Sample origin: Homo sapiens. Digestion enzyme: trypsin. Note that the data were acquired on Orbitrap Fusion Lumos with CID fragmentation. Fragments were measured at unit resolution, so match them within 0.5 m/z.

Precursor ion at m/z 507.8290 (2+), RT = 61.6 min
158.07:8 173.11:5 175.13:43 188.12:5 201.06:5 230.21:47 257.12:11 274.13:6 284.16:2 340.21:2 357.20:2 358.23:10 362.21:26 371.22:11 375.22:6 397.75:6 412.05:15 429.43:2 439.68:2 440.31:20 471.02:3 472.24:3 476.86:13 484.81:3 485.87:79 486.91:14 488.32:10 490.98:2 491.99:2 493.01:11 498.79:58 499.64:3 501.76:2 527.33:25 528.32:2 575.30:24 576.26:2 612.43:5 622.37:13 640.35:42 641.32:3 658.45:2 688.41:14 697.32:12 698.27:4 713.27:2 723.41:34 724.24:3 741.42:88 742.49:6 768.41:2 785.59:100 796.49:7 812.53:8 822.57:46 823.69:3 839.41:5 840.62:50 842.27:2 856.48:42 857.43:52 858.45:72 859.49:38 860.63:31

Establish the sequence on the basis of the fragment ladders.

With m/z 507.8290 and charge 2+, the precursor has a neutral mass of 1013.643 Da.

y series read C-terminus first; origin at water plus a proton (19.018):
y1 175.13: +156.11 = R
y2 274.13: +99.00 = V
y3 375.22: +101.09 = T
y4 488.32: +113.10 = L/I
y5 575.30: +86.98 = S
y6 688.41: +113.11 = L/I
Mass difference, last y ion to MH+: 326.24 = P with the terminal +229.16

b series | from N-terminus | start H+ (1.007):
b2 440.31: +439.30 = maybe L/I + P, after taking off the terminal +229.16; order not shown
b3 527.33: +87.02 = S
b4 640.35: +113.02 = L/I
b5 741.42: +101.07 = T
b6 840.62: +99.20 = V
Between the last b ion and the whole peptide (MH+ - H2O): 156.02 = R

Matched to [TMT6plex]-PLSITVR, 1013.644 Da calc. Caveat: nothing in these steps tells L from I.

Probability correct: 99%
Peaks accounted for: y1-17 = 158.07; y1 = 175.13; y2-17 = 257.12; y2 = 274.13; y3-18 = 357.20; y3-17 = 358.23; y3 = 375.22; b2 = 440.31; y4 = 488.32; precursor-18^2 = 498.79; b3 = 527.33; b3 13C = 528.32; y5 = 575.30; y5 13C = 576.26; a4 = 612.43; b4-18 = 622.37; b4 = 640.35; b4 13C = 641.32; y6 = 688.41; b5-18 = 723.41; b5-18 13C = 724.24; b5 = 741.42; b5 13C = 742.49; a6 = 812.53; b6 = 840.62